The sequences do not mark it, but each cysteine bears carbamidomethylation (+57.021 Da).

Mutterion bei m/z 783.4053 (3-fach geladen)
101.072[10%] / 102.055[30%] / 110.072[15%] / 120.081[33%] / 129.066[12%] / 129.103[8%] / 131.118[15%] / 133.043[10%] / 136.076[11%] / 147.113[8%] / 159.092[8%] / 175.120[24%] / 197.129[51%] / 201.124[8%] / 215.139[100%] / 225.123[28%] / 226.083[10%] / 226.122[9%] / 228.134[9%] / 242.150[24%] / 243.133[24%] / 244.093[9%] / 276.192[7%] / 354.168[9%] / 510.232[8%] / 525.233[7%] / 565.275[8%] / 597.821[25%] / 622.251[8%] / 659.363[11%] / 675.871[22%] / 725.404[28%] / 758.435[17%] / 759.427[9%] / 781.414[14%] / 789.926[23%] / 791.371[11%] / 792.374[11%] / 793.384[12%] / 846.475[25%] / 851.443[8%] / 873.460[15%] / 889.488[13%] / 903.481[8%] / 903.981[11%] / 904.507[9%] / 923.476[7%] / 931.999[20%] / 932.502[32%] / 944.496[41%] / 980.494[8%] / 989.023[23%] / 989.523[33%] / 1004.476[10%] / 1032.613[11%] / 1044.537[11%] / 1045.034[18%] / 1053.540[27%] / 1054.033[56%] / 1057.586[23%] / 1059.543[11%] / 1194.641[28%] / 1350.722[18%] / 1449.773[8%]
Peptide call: EIENGNLEVGVHIADVSHFIR - probable, 85%; alternatively ELENGNLEVGVHIADVSHFIR - unlikely, 10%
The I/L forms fit the peaks equally well.
Precursor mass error: +0.9 ppm
Residues the ladder does not order: E1-I2, G10-V11, S17-I20
What each peak is, taking the likeliest candidate:
mz,ion
102.055,a1
110.072,imm(H)
120.081,imm(F)
175.120,y1
215.139,a2
225.123,b2-H2O
226.083,internal EN-H2O
228.134,internal NL
243.133,b2
244.093,internal EN
354.168,b3-H2O
525.233,b5-H2O
597.821,y10^2
659.363,y5
675.871,y12^2
725.404,y13^2
758.435,y6
781.414,y14-NH3^2
789.926,y14^2
846.475,y15^2
873.460,y7
903.481,y16^2
903.981,y16^2+i
923.476,y17-NH3^2
931.999,y17^2
932.502,y17^2+i
944.496,y8
980.494,y18-NH3^2
989.023,y18^2
989.523,y18^2+i
1044.537,y19-H2O^2
1045.034,y19-NH3^2
1053.540,y19^2
1054.033,y19^2+i
1057.586,y9
1194.641,y10
1350.722,y12

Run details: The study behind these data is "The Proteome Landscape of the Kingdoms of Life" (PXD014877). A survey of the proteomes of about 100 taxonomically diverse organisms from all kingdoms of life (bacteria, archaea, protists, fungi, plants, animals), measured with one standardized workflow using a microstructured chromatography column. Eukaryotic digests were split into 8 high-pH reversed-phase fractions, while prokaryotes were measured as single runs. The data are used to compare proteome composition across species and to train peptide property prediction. Experimental condition: organism: Gallus gallus; fraction: high-pH fraction 7. The digesting enzyme was trypsin. Instrument = Q Exactive; fragmentation = HCD.